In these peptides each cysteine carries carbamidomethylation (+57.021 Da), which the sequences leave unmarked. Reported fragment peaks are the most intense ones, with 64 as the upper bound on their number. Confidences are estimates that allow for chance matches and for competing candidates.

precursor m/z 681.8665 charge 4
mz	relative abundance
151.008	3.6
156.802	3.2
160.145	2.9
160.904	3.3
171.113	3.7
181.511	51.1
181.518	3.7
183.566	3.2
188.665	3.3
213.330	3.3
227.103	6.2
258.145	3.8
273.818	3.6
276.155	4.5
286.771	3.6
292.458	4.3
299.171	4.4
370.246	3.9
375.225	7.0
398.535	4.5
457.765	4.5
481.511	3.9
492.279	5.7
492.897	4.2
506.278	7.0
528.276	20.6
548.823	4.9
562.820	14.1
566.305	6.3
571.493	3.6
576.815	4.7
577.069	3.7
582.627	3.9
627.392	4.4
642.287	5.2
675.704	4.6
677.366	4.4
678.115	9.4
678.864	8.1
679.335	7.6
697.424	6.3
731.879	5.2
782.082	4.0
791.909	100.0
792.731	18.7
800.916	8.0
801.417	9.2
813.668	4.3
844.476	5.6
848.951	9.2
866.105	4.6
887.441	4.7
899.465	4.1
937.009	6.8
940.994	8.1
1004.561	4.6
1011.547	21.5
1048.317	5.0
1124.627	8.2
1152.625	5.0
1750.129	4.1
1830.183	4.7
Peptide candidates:
- LKAALEAEGGALPEGFATGPGGEIIVEK	0.60
Observed mass: 2723.437 Da
Interpreted peaks: 227.103 is internal PE, 258.145 is y2-H2O, 276.155 is y2, 299.171 is internal GGAL, 375.225 is y3, 506.278 is b11^2+, 562.820 is b12^2+, 576.815 is y12-H2O^2+, 677.366 is parent-H2O^4+, 678.864 is y14-H2O^2+, 697.424 is b7, 791.909 is y16-H2O^2+, 800.916 is y16^2+, 801.417 is y16^2+ iso1, 844.476 is y8, 848.951 is y17-NH3^2+, 940.994 is b20^2+, 1011.547 is b11, 1124.627 is b12, 1152.625 is y12-H2O

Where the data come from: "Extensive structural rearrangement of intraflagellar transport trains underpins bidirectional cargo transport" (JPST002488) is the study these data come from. Sampled organism(s): Chlamydomonas reinhardtii. The sample: strain: CC-4422 (dhc1b-3, mt+); genotype: dhc1b-3 temperature-sensitive dynein-2 heavy chain mutant; material: cilia; treatment: 34 °C for 10 hours, in situ DSSO cross-linking; medium: Tris-acetate-phosphate (TAP); extract: DSSO cross-linked peptides, size exclusion chromatography fraction; fraction: SEC A4. Proteins were digested with trypsin. The mass spectrometer was Orbitrap Eclipse.